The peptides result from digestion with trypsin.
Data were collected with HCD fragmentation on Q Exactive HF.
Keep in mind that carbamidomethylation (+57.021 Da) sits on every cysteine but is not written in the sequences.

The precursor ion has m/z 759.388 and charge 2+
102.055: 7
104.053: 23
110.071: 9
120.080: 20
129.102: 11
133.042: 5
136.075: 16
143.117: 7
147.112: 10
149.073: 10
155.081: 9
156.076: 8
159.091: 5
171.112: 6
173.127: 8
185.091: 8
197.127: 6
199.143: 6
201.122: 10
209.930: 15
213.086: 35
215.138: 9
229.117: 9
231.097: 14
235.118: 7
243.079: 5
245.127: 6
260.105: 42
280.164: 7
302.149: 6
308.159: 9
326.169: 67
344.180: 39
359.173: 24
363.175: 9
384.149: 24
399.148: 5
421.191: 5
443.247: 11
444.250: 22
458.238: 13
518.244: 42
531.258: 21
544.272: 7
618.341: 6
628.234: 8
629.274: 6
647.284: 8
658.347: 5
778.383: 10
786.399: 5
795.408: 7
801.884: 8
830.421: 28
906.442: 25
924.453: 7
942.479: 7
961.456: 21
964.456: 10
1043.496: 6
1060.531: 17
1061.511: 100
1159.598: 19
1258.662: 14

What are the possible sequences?
MQVVVMPDEGVSVK (0.99)

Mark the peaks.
{"y1+": 147.112, "y6+": 618.341, "y8+": 830.421, "y9+": 961.456, "y10+": 1060.531, "y11+": 1159.598, "y12+": 1258.662, "b2+": 260.105, "b3+": 359.173, "b4+": 458.238, "y1-H2O+": 129.102, "y10-NH3+": 1043.496, "b2-NH3+": 243.079, "internal PDEG": 399.148, "imm(E)": 102.055, "imm(M)": 104.053}

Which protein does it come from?
Lethal(2) giant larvae protein homolog 1-like isoform X1 (LOC116296285, A0A6P8I5D4, Actinia tenebrosa), residues 1037 to 1050.

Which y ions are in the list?
y1, y6, y8, y9, y10, y11 and y12.

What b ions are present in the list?
b2, b3 and b4.

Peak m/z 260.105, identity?
m/z 260.105 is assigned as b2+, that is, the first 2 residues (MQ), charge 1+.